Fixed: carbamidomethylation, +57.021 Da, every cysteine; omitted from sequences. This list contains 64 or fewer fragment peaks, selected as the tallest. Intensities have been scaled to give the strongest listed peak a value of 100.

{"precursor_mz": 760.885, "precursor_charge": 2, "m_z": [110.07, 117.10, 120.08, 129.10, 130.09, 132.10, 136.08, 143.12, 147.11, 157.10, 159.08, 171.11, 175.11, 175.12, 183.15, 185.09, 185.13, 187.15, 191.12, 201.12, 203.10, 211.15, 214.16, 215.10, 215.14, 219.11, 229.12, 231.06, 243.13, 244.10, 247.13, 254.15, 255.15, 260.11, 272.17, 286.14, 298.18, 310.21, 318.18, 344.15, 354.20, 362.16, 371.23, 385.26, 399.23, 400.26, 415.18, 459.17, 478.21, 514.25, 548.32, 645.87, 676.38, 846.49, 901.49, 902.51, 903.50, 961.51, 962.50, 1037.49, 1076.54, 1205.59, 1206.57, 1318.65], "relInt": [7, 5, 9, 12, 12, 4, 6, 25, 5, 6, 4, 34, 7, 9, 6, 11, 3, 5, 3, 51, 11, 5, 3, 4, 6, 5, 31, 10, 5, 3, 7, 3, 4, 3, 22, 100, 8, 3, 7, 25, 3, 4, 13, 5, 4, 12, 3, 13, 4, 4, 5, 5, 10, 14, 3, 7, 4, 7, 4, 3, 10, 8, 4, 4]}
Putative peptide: TTLEDDGIQYIPR
Assignment confidence: 0.99
Modifications: none | Monoisotopic mass: 1519.7518 Da | Bonds covered: 10 of 12 | Source protein: Transcription elongation factor spt4 (trf-2, Q7S743) | Protein positions: 100-112 | Observed mass: 1519.755 Da
Marked peaks: imm(Y) 136.08; a2 175.11; y1 175.12; b2-18 185.09; b2 203.10; y2-17 255.15; y2 272.17; int DGI 286.14; b3-18 298.18; y3 385.26; y4 548.32; y5 676.38; y7 846.49; y8 961.51; y9 1076.54; y10 1205.59

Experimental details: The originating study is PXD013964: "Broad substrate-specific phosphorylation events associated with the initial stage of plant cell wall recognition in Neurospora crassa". Organism(s): Neurospora crassa. Sample details: strain: FGSC 2489; genotype: wild type; medium: Vogel's salts, pre-grown on 2% sucrose; treatment: D-xylose; dose: 2 mM; time: 2 minute. Digestion: trypsin. Run on Q Exactive.